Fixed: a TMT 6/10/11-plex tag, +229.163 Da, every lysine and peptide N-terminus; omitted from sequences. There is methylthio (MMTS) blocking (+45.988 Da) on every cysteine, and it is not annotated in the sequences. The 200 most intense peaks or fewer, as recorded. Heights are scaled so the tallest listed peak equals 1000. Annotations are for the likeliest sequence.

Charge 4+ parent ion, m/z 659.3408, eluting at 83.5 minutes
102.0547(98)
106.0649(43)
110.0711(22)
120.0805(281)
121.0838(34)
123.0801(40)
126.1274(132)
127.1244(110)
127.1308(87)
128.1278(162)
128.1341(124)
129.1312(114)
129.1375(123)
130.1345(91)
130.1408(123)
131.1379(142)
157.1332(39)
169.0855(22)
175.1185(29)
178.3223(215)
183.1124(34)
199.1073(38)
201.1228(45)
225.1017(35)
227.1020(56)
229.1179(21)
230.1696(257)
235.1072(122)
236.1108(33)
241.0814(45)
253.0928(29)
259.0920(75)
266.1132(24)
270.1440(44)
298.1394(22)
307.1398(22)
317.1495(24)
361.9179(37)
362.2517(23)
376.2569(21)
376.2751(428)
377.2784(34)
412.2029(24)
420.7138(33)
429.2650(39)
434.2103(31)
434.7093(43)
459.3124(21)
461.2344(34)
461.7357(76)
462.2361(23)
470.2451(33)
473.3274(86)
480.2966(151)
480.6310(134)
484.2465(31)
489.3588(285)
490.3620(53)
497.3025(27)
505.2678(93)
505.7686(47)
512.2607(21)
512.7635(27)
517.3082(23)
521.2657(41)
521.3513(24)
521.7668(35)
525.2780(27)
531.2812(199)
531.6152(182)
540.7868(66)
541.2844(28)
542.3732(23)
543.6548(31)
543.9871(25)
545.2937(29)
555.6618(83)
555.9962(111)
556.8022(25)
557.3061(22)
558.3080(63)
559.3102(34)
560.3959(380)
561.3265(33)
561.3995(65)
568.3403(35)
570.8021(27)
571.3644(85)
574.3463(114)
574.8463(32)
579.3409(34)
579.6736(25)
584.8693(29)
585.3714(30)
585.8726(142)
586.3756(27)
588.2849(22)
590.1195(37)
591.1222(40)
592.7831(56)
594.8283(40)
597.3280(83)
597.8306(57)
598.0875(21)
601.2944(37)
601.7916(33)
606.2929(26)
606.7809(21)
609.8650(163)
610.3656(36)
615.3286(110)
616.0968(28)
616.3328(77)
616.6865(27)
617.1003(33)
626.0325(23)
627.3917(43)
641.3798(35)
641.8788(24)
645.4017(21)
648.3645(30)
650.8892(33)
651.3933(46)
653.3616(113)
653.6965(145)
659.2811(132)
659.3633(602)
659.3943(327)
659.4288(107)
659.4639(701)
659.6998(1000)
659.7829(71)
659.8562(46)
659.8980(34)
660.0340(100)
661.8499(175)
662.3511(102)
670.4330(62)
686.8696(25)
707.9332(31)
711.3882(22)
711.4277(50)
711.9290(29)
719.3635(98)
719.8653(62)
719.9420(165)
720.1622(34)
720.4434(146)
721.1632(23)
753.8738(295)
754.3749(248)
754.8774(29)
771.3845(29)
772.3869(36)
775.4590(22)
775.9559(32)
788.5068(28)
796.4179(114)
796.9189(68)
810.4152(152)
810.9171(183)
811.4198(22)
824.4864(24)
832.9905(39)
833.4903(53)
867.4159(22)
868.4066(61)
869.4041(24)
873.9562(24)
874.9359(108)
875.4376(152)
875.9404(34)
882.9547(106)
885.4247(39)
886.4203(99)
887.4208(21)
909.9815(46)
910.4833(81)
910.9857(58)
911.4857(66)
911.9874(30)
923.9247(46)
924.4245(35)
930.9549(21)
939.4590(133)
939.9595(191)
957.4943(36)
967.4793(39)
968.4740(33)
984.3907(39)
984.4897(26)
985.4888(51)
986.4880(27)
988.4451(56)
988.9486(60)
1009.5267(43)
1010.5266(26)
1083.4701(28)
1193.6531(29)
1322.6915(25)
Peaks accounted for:
376.2751,y1
560.3959,y3
753.8738,b11-H3PO4++
489.3588,y2
120.0805,imm. F
230.1696,intact tag
754.3749,b11-H3PO4++ isotope
939.9595,b14-H3PO4++ isotope
810.9171,b12-H3PO4++ isotope
661.8499,b9++
128.1278,reporter
810.4152,b12-H3PO4++
875.4376,b13-H3PO4++ isotope
131.1379,reporter
939.4590,b14-H3PO4++
126.1274,reporter
128.1341,reporter
129.1375,reporter
130.1408,reporter
129.1312,reporter
127.1244,reporter
874.9359,b13-H3PO4++
662.3511,b9++ isotope
102.0547,imm. E
719.3635,b10++
505.2678,b6++
130.1345,reporter
127.1308,reporter
597.3280,b8++
540.7868,b7++
561.3995,y3 isotope
719.8653,b10++ isotope
988.9486,b14++ isotope
597.8306,b8++ isotope
988.4451,b14++
490.3620,y2 isotope
985.4888,y15-NH3++
505.7686,b6++ isotope
923.9247,b13++
1009.5267,b6
924.4245,b13++ isotope
121.0838,imm. F isotope
875.9404,b13-H3PO4++ 2nd isotope
377.2784,y1 isotope
648.3645,b3
754.8774,b11-H3PO4++ 2nd isotope
1193.6531,b8
788.5068,y5
541.2844,b7++ isotope
1010.5266,b6 isotope
1322.6915,b9
811.4198,b12-H3PO4++ 2nd isotope
Assignment: FRDFVDALEDS[+79.9663]LEEVALK
How sure: 99%
Close rivals: none in contention
Modified residues: phosphorylation on S11
Explained intensity: 37%
Cleavages seen: 11 of 17
From protein: Pre-B-cell leukemia transcription factor-interacting protein 1 (Pbxip1, Q3TVI8)
Position in protein: 652-669
Organism: Mus musculus
Measured neutral mass: 2633.334 Da
Stretches of unproven order: F1-D3, F4-D6, S11-E13

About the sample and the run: organism=Mus musculus. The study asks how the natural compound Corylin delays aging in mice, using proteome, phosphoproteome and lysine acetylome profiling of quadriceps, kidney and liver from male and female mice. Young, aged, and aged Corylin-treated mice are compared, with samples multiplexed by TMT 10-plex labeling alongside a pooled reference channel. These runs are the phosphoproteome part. The protein sample was treated with trypsin for digestion. Note that the instrument was Orbitrap Fusion Lumos.